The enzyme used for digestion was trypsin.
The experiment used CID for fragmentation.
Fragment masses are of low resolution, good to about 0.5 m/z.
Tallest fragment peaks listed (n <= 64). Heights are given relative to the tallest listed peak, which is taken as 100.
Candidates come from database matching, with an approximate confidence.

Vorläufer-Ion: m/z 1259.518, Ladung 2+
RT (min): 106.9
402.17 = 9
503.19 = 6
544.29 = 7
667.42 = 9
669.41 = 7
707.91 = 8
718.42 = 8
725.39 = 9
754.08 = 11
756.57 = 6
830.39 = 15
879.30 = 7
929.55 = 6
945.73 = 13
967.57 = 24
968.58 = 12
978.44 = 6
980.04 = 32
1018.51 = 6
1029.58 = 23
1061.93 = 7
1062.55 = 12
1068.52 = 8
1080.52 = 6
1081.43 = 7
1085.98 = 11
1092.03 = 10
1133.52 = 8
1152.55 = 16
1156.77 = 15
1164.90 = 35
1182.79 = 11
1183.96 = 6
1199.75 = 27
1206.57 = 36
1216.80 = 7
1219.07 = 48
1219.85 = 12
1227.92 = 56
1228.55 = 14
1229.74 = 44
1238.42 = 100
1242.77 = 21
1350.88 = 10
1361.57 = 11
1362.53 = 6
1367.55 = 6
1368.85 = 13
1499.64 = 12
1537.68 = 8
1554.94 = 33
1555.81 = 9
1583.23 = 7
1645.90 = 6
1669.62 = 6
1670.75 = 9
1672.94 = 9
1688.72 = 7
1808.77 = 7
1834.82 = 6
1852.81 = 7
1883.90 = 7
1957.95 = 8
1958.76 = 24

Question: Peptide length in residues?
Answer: 20 residues.

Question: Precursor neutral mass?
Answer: Taking the proton mass 1.00728 off the m/z and then multiplying by 2 gives 2517.021 Da.

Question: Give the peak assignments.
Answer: b10 = 1238.42 | y19++ = 1164.90 | y12 = 1554.94 | y7 = 967.57 | y6 = 830.39 | y8-H2O = 1062.55 | y7 13C = 968.58 | y12 13C = 1555.81 | b14-H2O = 1670.75 | y5 = 667.42 | y15 = 1957.95 | y9-H2O = 1133.52 | y12-NH3 = 1537.68 | b5-NH3 = 544.29 | b14 = 1688.72 | y13 = 1669.62 | b11 = 1367.55 | y4-NH3 = 503.19 | y8 = 1080.52 | b15-NH3 = 1834.82

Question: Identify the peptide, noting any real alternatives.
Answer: (carb)-M(ox)GTIVC(cam)QDC(cam)NEAIHYFEDEK
Estimated confidence: very likely

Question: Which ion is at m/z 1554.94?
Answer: The peak at m/z 1554.94 is the ion y12, which here means the last 12 residues (CNEAIHYFEDEK), charge 1+.

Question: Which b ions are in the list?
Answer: b10, b11 and b14.